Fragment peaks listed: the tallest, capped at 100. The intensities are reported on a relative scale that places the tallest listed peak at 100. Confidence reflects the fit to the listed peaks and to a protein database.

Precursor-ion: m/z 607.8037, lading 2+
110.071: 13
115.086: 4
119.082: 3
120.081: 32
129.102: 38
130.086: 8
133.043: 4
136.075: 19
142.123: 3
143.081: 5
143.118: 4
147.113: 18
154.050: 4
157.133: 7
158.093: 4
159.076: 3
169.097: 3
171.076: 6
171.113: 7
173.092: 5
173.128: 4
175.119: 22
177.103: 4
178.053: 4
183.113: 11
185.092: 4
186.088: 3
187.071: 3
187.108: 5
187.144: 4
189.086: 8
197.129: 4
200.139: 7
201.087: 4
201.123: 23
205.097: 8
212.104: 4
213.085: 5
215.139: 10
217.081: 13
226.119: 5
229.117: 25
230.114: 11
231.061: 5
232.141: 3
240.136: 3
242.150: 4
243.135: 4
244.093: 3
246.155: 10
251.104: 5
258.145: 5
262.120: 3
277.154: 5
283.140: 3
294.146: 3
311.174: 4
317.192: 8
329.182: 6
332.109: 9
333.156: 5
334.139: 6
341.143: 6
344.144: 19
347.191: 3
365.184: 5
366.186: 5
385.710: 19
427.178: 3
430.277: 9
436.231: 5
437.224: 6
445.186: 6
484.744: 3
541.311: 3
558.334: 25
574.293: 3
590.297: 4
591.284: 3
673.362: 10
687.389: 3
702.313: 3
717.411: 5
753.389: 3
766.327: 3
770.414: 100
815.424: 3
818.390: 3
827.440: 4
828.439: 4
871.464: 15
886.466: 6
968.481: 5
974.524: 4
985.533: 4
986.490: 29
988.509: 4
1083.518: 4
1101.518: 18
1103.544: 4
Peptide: LDDTPDQLAAR (high, 99%)
Modified residues: none
Formula: C50H83N15O20
Theoretical neutral mass: 1213.5939 Da
Share of listed intensity explained: 51%
Backbone bonds with an ion: 10 of 10
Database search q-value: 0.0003
Neutral mass: 1213.593 Da
Stretches of unproven order: none
Fragment annotation:
int AA-CO 115.086
int AA 143.081
y1-NH3 158.093
y1 175.119
int PD-CO 185.092
int DT-CO 189.086
a2 201.123
int PD 213.085
int DT 217.081
b2 229.117
int DD 231.061
int QL 242.150
int DQ 244.093
y2 246.155
y3 317.192
int DDT 332.109
int PDQ 341.143
b3 344.144
y7^2 385.710
b4-H2O 427.178
y4 430.277
y8^2 436.231
b4 445.186
y9-H2O^2 484.744
y5-NH3 541.311
y5 558.334
y6 673.362
y7-NH3 753.389
y7 770.414
y8 871.464
y9-H2O 968.481
y9 986.490
y10 1101.518

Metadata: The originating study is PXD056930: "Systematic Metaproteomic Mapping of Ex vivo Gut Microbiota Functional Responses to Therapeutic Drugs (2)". Conditions of this sample: organism: human gut metagenome; material: feces (ex vivo cultured gut microbiota). The proteins underwent trypsin digestion. Spectra were acquired by HCD fragmentation; the instrument was Orbitrap Exploris 480.